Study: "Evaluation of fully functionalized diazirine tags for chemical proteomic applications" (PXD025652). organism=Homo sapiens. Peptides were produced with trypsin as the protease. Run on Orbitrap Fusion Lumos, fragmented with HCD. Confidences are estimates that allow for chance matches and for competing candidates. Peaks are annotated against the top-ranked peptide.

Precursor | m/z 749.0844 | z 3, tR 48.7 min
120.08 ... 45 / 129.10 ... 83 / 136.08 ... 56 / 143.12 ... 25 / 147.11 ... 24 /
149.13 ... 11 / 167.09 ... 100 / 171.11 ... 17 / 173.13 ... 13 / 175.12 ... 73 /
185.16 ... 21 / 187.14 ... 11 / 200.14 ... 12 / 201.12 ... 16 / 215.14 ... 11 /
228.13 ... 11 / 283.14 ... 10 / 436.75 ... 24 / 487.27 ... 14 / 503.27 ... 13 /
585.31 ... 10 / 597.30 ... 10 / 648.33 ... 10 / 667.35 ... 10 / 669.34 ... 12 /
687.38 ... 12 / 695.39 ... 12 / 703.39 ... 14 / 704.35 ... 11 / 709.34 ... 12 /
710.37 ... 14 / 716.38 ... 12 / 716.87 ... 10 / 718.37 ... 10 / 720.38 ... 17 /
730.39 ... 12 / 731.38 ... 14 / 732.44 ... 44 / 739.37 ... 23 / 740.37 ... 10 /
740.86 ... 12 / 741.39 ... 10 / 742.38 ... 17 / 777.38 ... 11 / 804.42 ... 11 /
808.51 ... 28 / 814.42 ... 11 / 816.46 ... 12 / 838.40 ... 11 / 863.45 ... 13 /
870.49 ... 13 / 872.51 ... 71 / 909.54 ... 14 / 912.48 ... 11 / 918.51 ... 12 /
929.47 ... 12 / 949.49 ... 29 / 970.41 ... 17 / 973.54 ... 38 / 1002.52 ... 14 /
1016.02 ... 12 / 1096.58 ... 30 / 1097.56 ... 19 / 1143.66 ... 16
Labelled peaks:
173.13,a(2)
175.12,y(1)
201.12,b(2)
436.75,y(7)²⁺
487.27,y(8)²⁺
585.31,internal PM(+15.99)LQV
687.38,b(15)²⁺
703.39,b(7)
808.51,y(7)-CH4SO
816.46,b(8)
870.49,b(9)-NH3
872.51,y(7)
973.54,y(8)
1143.66,y(10)
Ranked matches:
#1 TVKSVGMIAGGTGITPM(+15.99)LQVIR (confidence 90%)
Chemical formula: C97H173N27O29S2
Theoretical neutral mass: 2244.2334 Da
Matched intensity: 27%
Backbone bonds with an ion: 7 of 21
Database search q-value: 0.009
Protein's organism: Homo sapiens
Residues the ladder does not order: T1-V2, K3-M7, A9-T12, G13-I14, P16-I21